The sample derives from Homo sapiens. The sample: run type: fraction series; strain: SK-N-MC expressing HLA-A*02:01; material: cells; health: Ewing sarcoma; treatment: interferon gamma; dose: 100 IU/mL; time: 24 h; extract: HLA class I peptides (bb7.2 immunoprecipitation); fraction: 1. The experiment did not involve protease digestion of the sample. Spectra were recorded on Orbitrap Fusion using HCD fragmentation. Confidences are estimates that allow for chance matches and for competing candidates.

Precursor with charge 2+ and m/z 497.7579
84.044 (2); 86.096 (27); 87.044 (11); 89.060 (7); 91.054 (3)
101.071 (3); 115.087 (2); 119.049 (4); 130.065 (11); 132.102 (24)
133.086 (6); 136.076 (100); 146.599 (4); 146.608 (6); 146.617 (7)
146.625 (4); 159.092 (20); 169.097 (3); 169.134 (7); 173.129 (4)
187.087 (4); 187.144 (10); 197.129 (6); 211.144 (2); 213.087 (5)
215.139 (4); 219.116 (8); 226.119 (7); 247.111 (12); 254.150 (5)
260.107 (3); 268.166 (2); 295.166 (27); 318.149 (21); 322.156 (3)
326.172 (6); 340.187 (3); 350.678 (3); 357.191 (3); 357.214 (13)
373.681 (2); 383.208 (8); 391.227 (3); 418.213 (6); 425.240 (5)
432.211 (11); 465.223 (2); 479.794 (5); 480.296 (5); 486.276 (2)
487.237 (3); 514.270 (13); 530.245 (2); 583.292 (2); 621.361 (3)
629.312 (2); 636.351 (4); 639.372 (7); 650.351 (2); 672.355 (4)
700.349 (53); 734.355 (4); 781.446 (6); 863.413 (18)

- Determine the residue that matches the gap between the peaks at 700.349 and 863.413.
  Subtraction gives 163.064, which matches the residue mass of tyrosine (Y) (163.063).

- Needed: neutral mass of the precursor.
  Multiplying (m/z − 1.00728) by 2 gives a neutral mass of 993.501 Da.

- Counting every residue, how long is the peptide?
  Peptide length = 8 residues.

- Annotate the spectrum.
  y_1 = 132.102 | y_2 = 295.166 | b_2 = 247.111 | b_3 = 318.149 | b_5 = 514.270 | b_6 = 700.349 | b_7 = 863.413 | b_3-CH4SO = 254.150 | b_6-CH4SO = 636.351 | a_2 = 219.116 | a_5 = 486.276 | a_6 = 672.355 | int AP = 169.097 | int PV-CO = 169.134 | int PV = 197.129 | int VAP = 268.166 | int PVW = 383.208 | immonium L/I = 86.096 | immonium Y = 136.076 | immonium W = 159.092

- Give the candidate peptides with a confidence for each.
  M(ox)VAPVWYL [0.98]

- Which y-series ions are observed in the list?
  y1 and y2.

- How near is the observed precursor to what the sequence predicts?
  Theoretical m/z = 497.7570, thus error = +1.9 ppm.

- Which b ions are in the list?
  b2, b3, b5, b6 and b7.